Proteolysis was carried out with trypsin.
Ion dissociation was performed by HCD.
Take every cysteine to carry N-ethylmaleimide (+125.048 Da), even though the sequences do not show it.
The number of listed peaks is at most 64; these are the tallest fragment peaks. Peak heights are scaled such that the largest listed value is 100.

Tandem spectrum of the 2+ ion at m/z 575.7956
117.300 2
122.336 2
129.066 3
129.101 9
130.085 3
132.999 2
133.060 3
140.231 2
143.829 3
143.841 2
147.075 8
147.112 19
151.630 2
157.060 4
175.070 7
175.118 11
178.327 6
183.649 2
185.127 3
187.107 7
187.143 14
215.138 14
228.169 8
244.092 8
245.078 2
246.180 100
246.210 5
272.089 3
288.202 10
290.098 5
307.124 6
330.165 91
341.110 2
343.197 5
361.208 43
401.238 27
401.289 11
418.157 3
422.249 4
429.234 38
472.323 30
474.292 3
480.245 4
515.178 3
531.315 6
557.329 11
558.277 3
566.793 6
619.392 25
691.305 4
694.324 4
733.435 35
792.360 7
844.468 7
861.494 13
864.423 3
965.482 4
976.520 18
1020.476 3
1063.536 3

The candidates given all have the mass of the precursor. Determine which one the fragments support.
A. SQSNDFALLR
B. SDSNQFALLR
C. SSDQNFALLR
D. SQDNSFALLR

C
The counts of b and y ions that match are 6 for A, 8 for B, 11 for C and 6 for D.

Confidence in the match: 0.99
Fragment assignments: 147.08 (a2), 157.06 (b2-H2O), 175.07 (b2), 175.12 (y1), 272.09 (b3-H2O), 288.20 (y2), 290.10 (b3), 401.29 (y3), 418.16 (b4), 472.32 (y4), 480.25 (y8-NH3++), 515.18 (b5-NH3), 566.79 (parent-H2O++), 619.39 (y5), 733.44 (y6), 844.47 (y7-NH3), 861.49 (y7), 976.52 (y8)